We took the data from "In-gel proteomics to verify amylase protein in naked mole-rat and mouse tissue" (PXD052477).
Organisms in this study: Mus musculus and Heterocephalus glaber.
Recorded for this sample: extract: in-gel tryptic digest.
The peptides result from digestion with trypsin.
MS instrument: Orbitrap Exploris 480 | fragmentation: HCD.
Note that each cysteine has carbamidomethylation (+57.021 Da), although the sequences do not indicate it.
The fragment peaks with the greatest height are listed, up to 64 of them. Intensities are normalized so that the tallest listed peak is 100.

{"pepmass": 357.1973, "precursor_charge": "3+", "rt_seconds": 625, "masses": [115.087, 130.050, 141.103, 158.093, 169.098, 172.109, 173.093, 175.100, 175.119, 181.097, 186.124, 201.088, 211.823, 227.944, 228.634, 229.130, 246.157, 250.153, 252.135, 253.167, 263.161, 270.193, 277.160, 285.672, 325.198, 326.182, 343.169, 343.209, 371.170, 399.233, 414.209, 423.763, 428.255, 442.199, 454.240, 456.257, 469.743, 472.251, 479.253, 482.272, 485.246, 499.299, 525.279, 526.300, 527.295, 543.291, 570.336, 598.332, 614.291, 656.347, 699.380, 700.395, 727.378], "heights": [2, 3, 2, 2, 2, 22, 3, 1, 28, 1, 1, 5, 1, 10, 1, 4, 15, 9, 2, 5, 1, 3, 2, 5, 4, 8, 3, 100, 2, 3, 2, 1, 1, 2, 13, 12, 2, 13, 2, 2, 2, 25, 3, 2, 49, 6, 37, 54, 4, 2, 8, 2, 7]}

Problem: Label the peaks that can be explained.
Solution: 141.103: int PA-CO | 158.093: y1-NH3 | 169.098: int PA | 172.109: y3++ | 173.093: int AE-CO | 175.119: y1 | 201.088: int AE | 228.634: b4++ | 229.130: y2-NH3 | 246.157: y2 | 253.167: b2-NH3 | 270.193: b2 | 325.198: y3-H2O | 326.182: y3-NH3 | 343.209: y3 | 399.233: b3 | 414.209: int REGA | 454.240: y4-H2O | 456.257: b4 | 469.743: y9-H2O++ | 472.251: y4 | 499.299: a5 | 525.279: y5-H2O | 527.295: b5 | 543.291: y5 | 570.336: a6 | 598.332: b6 | 699.380: a7 | 727.378: b7

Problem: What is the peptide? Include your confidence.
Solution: IREGAAEPAR
ID confidence: 99%

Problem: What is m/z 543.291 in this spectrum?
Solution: The m/z 543.291 peak is y5, meaning the last 5 residues (AEPAR), charge 1+.

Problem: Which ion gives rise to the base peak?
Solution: That's y3 at m/z 343.209, in other words the last 3 residues (PAR), charge 1+.

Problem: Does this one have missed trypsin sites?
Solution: The peptide has 1, after R2.